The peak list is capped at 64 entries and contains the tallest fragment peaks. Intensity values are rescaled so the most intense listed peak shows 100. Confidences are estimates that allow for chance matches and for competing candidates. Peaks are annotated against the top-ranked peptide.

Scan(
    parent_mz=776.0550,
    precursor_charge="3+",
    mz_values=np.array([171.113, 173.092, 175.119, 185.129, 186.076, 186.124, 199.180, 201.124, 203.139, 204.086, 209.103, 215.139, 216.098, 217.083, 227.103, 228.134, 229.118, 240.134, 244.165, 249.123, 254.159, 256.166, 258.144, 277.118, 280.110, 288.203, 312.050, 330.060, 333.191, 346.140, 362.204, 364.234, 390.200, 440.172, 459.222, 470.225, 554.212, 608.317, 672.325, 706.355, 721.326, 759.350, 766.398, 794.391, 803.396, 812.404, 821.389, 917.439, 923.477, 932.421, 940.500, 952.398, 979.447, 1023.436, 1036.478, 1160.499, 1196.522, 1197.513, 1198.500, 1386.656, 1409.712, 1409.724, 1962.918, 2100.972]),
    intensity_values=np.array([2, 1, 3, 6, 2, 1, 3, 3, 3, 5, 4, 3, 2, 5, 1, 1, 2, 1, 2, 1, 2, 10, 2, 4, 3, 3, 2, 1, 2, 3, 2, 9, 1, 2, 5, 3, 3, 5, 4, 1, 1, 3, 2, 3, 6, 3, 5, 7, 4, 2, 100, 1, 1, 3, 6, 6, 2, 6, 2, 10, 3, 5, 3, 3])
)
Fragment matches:
m/z 333.191: y2
m/z 940.500: y7
m/z 1409.712: y12
m/z 1962.918: y17
m/z 364.234: b3
m/z 803.396: b7
m/z 917.439: b8
m/z 459.222: b8 2+
m/z 1386.656: b13
m/z 923.477: y7-NH3
m/z 199.180: a2
m/z 209.103: internal HA
m/z 227.103: internal PE
m/z 240.134: internal TGV-H2O
m/z 254.159: internal PR
m/z 258.144: internal TGV
m/z 440.172: internal HAC[+57.0215]A
m/z 470.225: internal PTGVD
m/z 608.317: internal PRPEQ
m/z 794.391: internal PRPEQW
Assignment: LLHAC[+57.0215]AHNPTGVDPRPEQWK - 90%
PTMs: carbamidomethylation on C5; Elemental formula: C102H156N32O29S; Matched intensity: 57%; Backbone bonds with an ion: 5 of 19; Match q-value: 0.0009; Protein match: Aspartate aminotransferase, mitochondrial (Got2, P05202); Protein positions: 208-227; Organism: Mus musculus; Neutral mass: 2325.143 Da; Peptide ends: one end was not made by the enzyme

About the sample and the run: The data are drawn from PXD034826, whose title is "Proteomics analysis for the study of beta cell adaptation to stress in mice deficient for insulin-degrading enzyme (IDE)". The material is from Mus musculus. Recorded for this sample: strain: NOD; material: pancreatic islets. Cleaved with trypsin. These spectra were measured on timsTOF. Note that fragments of known charge are reported as if singly charged.